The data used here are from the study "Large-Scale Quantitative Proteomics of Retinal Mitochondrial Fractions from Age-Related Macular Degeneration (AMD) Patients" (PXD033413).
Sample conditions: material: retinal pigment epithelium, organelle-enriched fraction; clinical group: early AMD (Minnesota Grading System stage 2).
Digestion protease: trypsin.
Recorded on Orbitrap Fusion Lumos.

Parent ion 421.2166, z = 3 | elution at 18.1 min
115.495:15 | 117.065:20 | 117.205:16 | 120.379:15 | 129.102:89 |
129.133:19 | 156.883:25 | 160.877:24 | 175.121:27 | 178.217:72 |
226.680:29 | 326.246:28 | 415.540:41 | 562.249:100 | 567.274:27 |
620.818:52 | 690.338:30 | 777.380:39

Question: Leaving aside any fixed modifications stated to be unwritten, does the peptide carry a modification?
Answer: No modification to report.

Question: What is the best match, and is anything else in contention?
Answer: KENISKEEER (confidence 99%)

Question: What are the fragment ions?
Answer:
y1	175.121
precursor-NH3^3	415.540
y4	562.249
y9^2	567.274
y5	690.338
y6	777.380